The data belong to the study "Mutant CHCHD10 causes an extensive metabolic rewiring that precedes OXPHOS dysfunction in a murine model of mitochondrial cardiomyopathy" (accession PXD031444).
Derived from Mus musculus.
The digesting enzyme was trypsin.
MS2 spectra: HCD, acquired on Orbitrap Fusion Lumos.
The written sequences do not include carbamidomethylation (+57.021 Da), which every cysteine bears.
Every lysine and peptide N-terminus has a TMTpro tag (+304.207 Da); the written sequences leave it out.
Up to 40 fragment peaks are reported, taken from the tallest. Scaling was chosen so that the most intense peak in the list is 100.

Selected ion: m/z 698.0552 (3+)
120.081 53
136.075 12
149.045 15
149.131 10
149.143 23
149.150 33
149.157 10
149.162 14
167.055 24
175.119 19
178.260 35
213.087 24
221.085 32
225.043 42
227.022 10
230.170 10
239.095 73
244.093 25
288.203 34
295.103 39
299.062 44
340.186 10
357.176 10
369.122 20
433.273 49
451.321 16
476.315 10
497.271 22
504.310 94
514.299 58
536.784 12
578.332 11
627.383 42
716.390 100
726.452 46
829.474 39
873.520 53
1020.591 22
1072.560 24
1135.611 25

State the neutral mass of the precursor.
It comes to 2091.144 Da, via (m/z − 1.00728) × 3.

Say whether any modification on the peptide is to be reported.
No modification to report.

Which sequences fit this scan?
QAPDLQDFFVLPELR 0.99

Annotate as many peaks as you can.
120.081 imm(F) | 175.119 y1 | 213.087 int PD | 244.093 int QD | 288.203 y2 | 340.186 int LPE | 357.176 int DLQ | 433.273 b1 | 476.315 a2 | 497.271 y4-NH3 | 504.310 b2 | 514.299 y4 | 627.383 y5 | 716.390 b4 | 726.452 y6 | 829.474 b5 | 873.520 y7 | 1020.591 y8 | 1072.560 b7 | 1135.611 y9

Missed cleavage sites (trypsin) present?
Count: 0.

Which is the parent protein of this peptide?
Sorting nexin-21 (Snx21, Q3UR97), residues 221 to 235.